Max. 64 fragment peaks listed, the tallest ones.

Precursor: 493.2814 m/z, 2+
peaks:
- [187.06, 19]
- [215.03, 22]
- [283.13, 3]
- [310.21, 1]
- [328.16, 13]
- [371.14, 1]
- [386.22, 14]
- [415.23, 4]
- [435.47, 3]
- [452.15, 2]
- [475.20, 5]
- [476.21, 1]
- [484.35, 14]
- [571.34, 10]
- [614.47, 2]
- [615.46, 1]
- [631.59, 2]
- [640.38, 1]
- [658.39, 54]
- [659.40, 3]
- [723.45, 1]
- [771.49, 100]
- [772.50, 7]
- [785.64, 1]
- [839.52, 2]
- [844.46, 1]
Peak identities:
ion	m/z
y7	771.49
y6	658.39
b2	215.03
a2	187.06
parent-H2O²⁺	484.35
y7²⁺	386.22
b3	328.16
y5	571.34
y7 iso1	772.50
b4	415.23
y6 iso1	659.40
b8	839.52
y6-H2O	640.38
b3-H2O	310.21
Leading candidate: DVISPVVEK
Match probability: 0.99
Modifications: none
Elemental formula: C44H76N10O15
Theoretical neutral mass: 984.5492 Da
Precursor mass error: -0.9 ppm
Bond coverage: 4 of 8
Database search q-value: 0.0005
Observed mass: 984.548 Da
Order taken from the database: D1-V2, P5-E8

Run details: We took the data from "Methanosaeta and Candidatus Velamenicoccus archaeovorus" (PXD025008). Enzyme used for proteolysis: trypsin. These are CID spectra acquired on LTQ Orbitrap Velos. Expect fragment mass errors of up to 0.5 m/z.